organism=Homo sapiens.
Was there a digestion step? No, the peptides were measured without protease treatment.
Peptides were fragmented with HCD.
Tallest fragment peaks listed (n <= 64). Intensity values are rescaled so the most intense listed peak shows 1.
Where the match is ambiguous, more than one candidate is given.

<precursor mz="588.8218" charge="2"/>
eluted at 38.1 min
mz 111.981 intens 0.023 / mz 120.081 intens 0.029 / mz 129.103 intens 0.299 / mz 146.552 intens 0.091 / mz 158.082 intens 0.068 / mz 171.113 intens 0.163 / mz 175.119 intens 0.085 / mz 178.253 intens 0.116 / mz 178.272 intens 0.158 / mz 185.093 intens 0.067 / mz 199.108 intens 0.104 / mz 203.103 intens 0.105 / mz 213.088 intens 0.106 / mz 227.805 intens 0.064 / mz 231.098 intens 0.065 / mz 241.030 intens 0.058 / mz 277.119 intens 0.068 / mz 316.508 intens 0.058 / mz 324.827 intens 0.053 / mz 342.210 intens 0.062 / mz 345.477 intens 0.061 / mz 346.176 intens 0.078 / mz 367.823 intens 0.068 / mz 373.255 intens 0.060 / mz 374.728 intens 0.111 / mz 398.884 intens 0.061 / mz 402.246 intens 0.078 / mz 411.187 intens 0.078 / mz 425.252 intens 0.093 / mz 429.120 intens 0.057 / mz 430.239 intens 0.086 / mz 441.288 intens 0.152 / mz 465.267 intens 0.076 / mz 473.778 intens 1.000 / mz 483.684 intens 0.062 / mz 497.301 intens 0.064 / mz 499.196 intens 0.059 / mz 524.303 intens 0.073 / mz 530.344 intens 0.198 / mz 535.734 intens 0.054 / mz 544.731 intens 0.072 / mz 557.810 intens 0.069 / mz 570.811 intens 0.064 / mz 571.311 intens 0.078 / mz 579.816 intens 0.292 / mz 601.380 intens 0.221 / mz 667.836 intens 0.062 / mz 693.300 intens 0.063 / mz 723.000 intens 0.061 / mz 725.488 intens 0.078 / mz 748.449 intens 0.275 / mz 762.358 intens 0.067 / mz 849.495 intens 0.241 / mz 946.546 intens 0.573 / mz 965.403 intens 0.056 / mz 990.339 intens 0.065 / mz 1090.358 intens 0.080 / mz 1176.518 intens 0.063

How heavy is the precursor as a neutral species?
M = (m/z − 1.00728) × 2 = 1175.629 Da.

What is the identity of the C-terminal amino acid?
R (arginine).

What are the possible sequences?
ETPTFAKVQR
Match confidence: secure
Alternative assignments: none

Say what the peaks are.
120.081 = imm(F); 171.113 = internal-TP-28; 175.119 = y1; 199.108 = internal-TP; 203.103 = a2; 213.088 = b2-18; 231.098 = b2; 346.176 = internal-PTF; 374.728 = y6^2; 402.246 = y3; 411.187 = b4-18; 425.252 = y7^2; 465.267 = y8-17^2; 473.778 = y8^2; 524.303 = y9^2; 530.344 = y4; 579.816 = p-18^2; 601.380 = y5; 748.449 = y6; 849.495 = y7; 946.546 = y8

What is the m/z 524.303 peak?
m/z 524.303 is due to y9^2, that is, the last 9 residues (TPTFAKVQR), charge 2+.

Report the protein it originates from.
DNA replication factor Cdt1 (CDT1, Q9H211), residues 212 to 221.